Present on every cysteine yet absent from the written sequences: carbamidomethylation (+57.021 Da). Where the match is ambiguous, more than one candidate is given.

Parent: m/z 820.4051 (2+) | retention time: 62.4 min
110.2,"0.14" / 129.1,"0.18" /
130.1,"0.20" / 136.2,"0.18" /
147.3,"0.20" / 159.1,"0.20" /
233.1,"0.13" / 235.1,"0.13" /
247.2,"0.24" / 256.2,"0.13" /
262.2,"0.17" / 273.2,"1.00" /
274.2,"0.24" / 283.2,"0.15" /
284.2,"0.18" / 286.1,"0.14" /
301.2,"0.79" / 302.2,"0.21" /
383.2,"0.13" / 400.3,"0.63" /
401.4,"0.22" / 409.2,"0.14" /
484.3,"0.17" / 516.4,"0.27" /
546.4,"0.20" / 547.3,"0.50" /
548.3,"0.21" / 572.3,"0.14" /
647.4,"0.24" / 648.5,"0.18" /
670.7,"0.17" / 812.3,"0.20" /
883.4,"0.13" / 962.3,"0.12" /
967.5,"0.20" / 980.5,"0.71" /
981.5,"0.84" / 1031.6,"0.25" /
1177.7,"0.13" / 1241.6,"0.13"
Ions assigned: 110.2 = imm H | 129.1 = y1-H2O | 130.1 = y1-NH3 | 147.3 = y1 | 159.1 = imm W | 262.2 = y2 | 273.2 = a2 | 283.2 = b2-H2O | 284.2 = b2-NH3 | 301.2 = b2 | 383.2 = b3-NH3 | 400.3 = b3 | 401.4 = b3 M+1 | 409.2 = y3 | 546.4 = y4 | 547.3 = b4 | 548.3 = b4 M+1 | 647.4 = y5 | 670.7 = y11++ | 812.3 = prec-NH3++ | 883.4 = y7 | 980.5 = y8
What it could be:
1. NWVM(ox)IPHVTHFDK: 99%
Formula: C76H110N20O19S; Mass error: -1.2 ppm; Bond coverage: 10 of 12

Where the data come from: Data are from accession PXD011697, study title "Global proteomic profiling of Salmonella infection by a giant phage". Conditions of this sample: organism: Salmonella enterica serovar Typhimurium; material: cells; medium: M9CA medium with glucose. The peptides come from proteins digested with trypsin. Measured on Orbitrap Fusion Lumos. Fragment m/z values are accurate only to about 0.5.